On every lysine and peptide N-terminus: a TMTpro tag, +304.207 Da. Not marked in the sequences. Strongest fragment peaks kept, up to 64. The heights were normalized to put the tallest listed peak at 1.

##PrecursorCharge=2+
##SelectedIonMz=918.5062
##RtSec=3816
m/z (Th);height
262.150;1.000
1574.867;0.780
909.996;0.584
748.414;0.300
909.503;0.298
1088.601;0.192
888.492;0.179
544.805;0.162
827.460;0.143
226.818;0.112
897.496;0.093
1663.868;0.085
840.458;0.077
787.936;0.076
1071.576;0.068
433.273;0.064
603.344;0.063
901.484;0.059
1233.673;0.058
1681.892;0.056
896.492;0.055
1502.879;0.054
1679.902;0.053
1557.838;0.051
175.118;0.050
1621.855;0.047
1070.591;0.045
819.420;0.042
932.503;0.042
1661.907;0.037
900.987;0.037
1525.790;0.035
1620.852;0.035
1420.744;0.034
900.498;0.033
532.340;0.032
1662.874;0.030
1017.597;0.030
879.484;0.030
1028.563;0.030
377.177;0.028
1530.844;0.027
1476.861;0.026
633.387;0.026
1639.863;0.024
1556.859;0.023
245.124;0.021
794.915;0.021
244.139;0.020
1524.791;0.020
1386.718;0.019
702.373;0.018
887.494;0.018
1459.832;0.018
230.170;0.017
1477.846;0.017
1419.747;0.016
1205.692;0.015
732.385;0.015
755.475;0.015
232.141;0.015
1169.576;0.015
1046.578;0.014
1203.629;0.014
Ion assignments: 175.118 y(1), 244.139 y(2)-H2O, 245.124 y(2)-NH3, 262.150 y(2), 377.177 y(3), 433.273 b(1), 532.340 b(2), 544.805 y(9)^2, 603.344 y(5), 633.387 b(3), 702.373 y(12)^2, 732.385 y(6), 748.414 b(4), 787.936 b(11)^2, 819.420 y(7), 909.503 p-H2O^2, 909.996 p-NH3^2, 1017.597 b(6), 1070.591 y(9)-H2O, 1071.576 y(9)-NH3, 1088.601 y(9), 1203.629 y(10), 1233.673 b(8), 1386.718 y(12)-NH3, 1459.832 b(10), 1556.859 b(11)-H2O, 1557.838 b(11)-NH3, 1574.867 b(11), 1661.907 b(12)
Top candidate: QVTDLRSELLDSR - 99%
Modifications: only the fixed ones
Chemical formula: C71[13C]7H135N21[15N]2O27
Explained intensity: 72%
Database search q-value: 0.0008

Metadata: The digesting enzyme was trypsin. Analysis was carried out on Orbitrap Fusion Lumos.